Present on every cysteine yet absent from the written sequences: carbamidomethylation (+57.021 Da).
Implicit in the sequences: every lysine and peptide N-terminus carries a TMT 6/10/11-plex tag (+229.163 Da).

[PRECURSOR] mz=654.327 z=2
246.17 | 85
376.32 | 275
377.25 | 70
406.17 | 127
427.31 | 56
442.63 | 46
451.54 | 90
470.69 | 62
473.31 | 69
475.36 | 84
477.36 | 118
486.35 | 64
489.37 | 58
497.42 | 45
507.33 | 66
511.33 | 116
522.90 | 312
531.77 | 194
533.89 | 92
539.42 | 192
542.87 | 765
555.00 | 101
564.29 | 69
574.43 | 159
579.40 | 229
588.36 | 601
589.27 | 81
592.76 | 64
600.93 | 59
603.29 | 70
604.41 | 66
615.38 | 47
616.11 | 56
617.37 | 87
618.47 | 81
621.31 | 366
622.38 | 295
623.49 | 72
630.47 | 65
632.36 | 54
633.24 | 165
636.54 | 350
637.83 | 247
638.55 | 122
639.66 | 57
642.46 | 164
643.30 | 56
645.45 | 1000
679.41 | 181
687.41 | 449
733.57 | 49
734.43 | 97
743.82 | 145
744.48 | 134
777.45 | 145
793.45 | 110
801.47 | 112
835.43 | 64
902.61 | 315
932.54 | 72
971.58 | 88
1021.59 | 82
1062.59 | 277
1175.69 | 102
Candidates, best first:
* NETLGGTCLN, 99%
PTMs: only the fixed ones
Calculated mass: 1306.6390 Da
Cleavages seen: 8 of 9
From protein: Dihydrolipoyl dehydrogenase, mitochondrial (DLD, P09622)
Measured neutral mass: 1306.639 Da
Residues whose order the peaks leave open: N1-E2
Peak assignments: {"y2": 246.17, "y3": 406.17, "b2": 473.31, "y4-H2O": 489.37, "y4": 507.33, "y5": 564.29, "b3": 574.43, "y6-H2O": 603.29, "y6": 621.31, "prec-H2O^2": 645.45, "b4": 687.41, "y7": 734.43, "b5": 744.48, "b6": 801.47, "y8": 835.43, "b7": 902.61, "b8": 1062.59, "b9": 1175.69}

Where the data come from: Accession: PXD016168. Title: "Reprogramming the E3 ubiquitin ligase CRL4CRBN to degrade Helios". The sample material stems from Homo sapiens. Sample conditions: run type: fraction series; strain: Jurkat; material: cells; health: T-cell acute lymphoblastic leukemia cell line; time: 4 hours; tmt channels: vehicle (DMSO) x3, ALV1 1 µM, ALV2 1 µM; fraction: 22. enzyme=trypsin. Note that the data were acquired on Orbitrap Fusion Lumos with CID fragmentation. The fragment scans are low resolution (about ±0.5 m/z).